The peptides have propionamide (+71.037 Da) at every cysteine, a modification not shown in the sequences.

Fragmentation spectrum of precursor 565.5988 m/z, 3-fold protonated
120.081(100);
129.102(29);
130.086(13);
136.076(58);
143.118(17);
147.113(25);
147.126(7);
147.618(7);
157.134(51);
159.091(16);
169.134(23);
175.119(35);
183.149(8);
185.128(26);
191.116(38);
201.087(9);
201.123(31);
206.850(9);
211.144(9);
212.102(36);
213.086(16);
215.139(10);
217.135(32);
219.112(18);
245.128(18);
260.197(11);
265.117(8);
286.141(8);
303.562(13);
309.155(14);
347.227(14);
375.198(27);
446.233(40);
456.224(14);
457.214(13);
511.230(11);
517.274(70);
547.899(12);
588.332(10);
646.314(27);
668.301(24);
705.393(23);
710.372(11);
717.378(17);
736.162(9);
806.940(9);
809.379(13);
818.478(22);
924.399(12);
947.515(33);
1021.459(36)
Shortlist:
* AFPNPFPDYEAAAER | almost certain, 99%
Chemical formula: C78H107N19O24
Calculated mass: 1693.7736 Da
Mass error: +0.6 ppm
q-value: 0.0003
Measured neutral mass: 1693.775 Da
Peak identities: {"y1": 175.12, "y3": 375.20, "y4": 446.23, "y5": 517.27, "y6": 646.31, "y7": 809.38, "y8": 924.40, "y9": 1021.46, "y9^2": 511.23, "b2": 219.11, "a2": 191.12, "EA internal": 201.09, "PN internal": 212.10, "PD internal": 213.09, "FP-28 internal": 217.14, "FP internal": 245.13, "PNP internal": 309.16, "FPNP internal": 456.22, "PNPFPD internal": 668.30, "immonium F": 120.08, "immonium Y": 136.08}
Probable co-eluting peptide: ALELNMISLK [z=2] - y1 147.11, b2 185.13, y2 260.20, y3 347.23, y6 705.39, y7 818.48, y8 947.52

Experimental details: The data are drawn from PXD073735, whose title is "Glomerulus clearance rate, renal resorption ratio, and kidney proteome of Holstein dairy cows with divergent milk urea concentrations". Taxonomy: Bos taurus. Sample conditions: strain: German Holstein; material: kidney cortex and medulla; medium: total mixed ration, 15% crude protein. enzyme=trypsin. Spectra from Q Exactive HF.